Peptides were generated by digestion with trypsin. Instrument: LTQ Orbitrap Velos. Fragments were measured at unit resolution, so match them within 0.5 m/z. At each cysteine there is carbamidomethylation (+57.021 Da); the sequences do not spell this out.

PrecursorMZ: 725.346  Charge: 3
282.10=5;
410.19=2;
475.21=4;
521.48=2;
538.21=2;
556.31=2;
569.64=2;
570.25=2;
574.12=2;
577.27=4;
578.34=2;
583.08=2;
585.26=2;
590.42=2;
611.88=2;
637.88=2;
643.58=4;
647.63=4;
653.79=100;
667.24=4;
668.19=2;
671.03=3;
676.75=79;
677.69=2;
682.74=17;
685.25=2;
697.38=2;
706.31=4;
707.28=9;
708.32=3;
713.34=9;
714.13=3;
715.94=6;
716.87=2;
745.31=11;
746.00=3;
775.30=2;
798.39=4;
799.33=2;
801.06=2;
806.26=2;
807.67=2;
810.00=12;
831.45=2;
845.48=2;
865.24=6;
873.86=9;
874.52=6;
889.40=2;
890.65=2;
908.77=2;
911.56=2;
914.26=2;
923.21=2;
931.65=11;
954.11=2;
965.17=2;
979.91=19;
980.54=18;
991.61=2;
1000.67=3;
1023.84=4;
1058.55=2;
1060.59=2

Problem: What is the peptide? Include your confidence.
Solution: AGSPDQEGFFNLLSHVQGDR
Assignment confidence: secure, 99%
Other contenders: nothing close

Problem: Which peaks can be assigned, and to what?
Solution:
  475.21 y4
  574.12 y5
  798.39 y7
  643.58 y11++
  745.31 y13++
  810.00 y14++
  873.86 y15++
  931.65 y16++
  979.91 y17++
  653.79 y17+++
  1023.84 y18++
  682.74 y18+++
  1000.67 b19++
  676.75 y18-H2O+++
  538.21 b6-H2O
  667.24 b7-H2O
  668.19 b7-H2O iso1
  799.33 y7 iso1

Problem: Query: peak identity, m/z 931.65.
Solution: That's y16++ at m/z 931.65, in other words the last 16 residues (DQEGFFNLLSHVQGDR), charge 2+.